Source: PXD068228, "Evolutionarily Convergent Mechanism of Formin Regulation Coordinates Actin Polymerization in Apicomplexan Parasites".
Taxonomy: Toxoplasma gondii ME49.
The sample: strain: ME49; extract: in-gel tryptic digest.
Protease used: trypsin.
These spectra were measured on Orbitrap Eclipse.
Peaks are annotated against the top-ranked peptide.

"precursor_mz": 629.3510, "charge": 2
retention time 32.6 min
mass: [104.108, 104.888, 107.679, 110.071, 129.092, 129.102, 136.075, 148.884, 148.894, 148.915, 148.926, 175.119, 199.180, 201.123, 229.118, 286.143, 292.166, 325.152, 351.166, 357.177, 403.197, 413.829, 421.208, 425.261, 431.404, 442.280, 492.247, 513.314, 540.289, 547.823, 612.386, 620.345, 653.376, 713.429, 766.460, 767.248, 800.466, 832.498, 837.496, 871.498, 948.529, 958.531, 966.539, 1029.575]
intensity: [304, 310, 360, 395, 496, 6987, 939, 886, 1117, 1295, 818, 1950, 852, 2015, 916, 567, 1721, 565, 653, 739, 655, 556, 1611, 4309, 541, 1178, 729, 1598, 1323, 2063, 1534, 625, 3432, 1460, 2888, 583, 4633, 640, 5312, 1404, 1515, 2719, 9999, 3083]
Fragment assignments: 175.119 (y1); 425.261 (y3); 540.289 (y4); 653.376 (y5); 766.460 (y6); 837.496 (y7); 966.539 (y8); 547.823 (y9^2); 292.166 (b2); 421.208 (b3); 492.247 (b4); 948.529 (y8-H2O); 403.197 (b3-H2O); 620.345 (parent-H2O^2); 201.123 (internal-LD-CO); 229.118 (internal-LD); 110.071 (imm(H)); 136.075 (imm(Y))
First choice: YKEAILDHIR 0.99
Molecular formula: C57H92N16O16
Calculated monoisotopic mass: 1256.6877 Da
Precursor error: -0.2 ppm
Share of listed intensity explained: 54%
Backbone bonds with an ion: 8 of 9
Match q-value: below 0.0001
Protein: Helicase associated domain (Ha2) protein (TGME49_318440, A0A125YMN8)
Organism: Toxoplasma gondii
Order not shown by the fragments: H8-I9